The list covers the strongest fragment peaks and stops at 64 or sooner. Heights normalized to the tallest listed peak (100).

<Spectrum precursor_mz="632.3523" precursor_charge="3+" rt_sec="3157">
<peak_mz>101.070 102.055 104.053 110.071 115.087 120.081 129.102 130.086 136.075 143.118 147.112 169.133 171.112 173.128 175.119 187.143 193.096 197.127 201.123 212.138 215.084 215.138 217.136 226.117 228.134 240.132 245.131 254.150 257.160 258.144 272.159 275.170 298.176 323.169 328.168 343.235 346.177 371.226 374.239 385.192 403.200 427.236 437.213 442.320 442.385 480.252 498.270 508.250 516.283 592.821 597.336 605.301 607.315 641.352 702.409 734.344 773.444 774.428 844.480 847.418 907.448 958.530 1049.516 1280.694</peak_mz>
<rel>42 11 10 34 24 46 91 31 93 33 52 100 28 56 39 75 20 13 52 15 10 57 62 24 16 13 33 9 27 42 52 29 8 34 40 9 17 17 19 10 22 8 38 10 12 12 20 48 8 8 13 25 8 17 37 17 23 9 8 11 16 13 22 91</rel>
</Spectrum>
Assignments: Q immonium (101.070), M immonium (104.053), y1-H2O (129.102), y1-NH3 (130.086), y1 (147.112), a2 (217.136), b2 (245.131), TVA-H2O internal (254.150), y2-H2O (257.160), y2-NH3 (258.144), TVA internal (272.159), y2 (275.170), PPQ internal (323.169), b3-H2O (328.168), b3 (346.177), TVAV internal (371.226), y3 (374.239), MTVA internal (403.200), b4-H2O (427.236), PPQN internal (437.213), b5-H2O (498.270), PPQNA internal (508.250), b5 (516.283), b6-H2O (597.336), y7 (702.409), y8 (773.444), y9 (844.480), y10 (958.530), y13 (1280.694)
Possible peptides:
#1 LMTVAVPPQNAAGTGIVQK (0.99)
Mods: none; Molecular formula: C83H143N23O25S; Calculated monoisotopic mass: 1894.0346 Da; Neutral mass: 1894.035 Da; Order not shown by the fragments: L1-M2, V4-A5, P7-Q9, G13-I16

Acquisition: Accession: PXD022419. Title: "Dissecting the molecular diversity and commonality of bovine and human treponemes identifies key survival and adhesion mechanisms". Proteolysis was carried out with trypsin. Analysis was carried out on Q Exactive.